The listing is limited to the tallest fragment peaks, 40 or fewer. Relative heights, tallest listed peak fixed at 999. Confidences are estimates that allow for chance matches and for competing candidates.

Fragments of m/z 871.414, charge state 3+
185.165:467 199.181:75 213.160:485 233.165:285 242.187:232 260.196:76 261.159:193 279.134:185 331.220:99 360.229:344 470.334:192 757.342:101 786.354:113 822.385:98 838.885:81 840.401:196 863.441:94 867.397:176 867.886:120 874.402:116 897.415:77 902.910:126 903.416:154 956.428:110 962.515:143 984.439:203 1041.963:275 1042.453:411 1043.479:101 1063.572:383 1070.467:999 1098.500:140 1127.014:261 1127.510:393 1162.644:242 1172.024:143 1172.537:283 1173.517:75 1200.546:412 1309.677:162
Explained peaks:
a2 185.165
b2 213.160
int. IF-CO 233.165
int. IF 261.159
y2 331.220
b3 360.229
y13(2+) 757.342
y7-H2O 822.385
y7 840.401
y15(2+) 867.397
y16(2+) 902.910
y16(2+) 13C 903.416
y17(2+) 984.439
y18(2+) 1041.963
y19(2+) 1070.467
y20(2+) 1127.014
y20(2+) 13C 1127.510
y21(2+) 1200.546
Peptide call: VIFLGDYAYGGETTID[Carbamidomethyl]GYSSDRR (confidence 30%) / VIFLGDYAYGGE[Carbamidomethyl]TTIDGYSSDRR (confidence 20%) / VIFLGDYAYGGETTIDGYSSD[Carbamidomethyl]RR (confidence 15%) / another sequence or form (confidence 35%)
Localization is not certain.

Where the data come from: The analysed material came from Saccharomyces cerevisiae. Sample conditions: treatment: anti-FLAG pull-down (bait Xrn1-FLAG); extract: SDS-PAGE in-gel tryptic digest. For digestion, trypsin was used. Mass spectrometer: Q Exactive. Fragmentation method: HCD.